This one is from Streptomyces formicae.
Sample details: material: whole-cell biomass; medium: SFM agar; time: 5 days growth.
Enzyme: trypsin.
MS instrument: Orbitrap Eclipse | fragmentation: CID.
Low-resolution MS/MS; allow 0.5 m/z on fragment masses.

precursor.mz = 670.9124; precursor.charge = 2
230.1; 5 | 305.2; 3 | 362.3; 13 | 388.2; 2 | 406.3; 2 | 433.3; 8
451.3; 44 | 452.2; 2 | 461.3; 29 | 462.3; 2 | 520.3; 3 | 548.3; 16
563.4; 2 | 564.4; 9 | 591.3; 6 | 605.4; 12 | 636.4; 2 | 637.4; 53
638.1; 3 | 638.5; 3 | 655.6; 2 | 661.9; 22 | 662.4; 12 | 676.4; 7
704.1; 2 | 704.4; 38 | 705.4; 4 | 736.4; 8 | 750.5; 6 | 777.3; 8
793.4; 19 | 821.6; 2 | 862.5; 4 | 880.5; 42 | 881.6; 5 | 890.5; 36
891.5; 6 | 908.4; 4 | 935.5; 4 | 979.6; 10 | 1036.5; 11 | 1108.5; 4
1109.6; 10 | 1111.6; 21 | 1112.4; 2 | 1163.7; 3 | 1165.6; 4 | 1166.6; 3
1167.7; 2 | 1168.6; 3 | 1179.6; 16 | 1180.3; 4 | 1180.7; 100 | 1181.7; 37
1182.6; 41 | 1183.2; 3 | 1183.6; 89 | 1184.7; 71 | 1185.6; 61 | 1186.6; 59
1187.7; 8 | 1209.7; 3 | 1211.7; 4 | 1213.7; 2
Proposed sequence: [TMTpro]-GVSGVWK[TMTpro], probability 99%
PTMs: a TMTpro tag on the N-terminus and a TMTpro tag on K7; Molecular formula: C50[13C]14H103N11[15N]4O15; Calculated monoisotopic mass: 1339.8109 Da; Precursor error: -0.5 ppm; Intensity explained: 36%; Protein: Circadian input-output histidine kinase CikA (KY5_2675, A0A291Q895); Organism: Streptomyces formicae; Precursor neutral mass: 1339.810 Da
Annotated peaks: 451.3 y(1); 637.4 y(2); 736.4 y(3); 793.4 y(4); 880.5 y(5); 979.6 y(6); 362.3 b(1); 461.3 b(2); 548.3 b(3); 605.4 b(4); 704.4 b(5); 890.5 b(6); 520.3 a(3); 676.4 a(5); 661.9 precursor-H2O(2+); 452.2 y(1)+i; 462.3 b(2)+i; 705.4 b(5)+i; 881.6 y(5)+i; 891.5 b(6)+i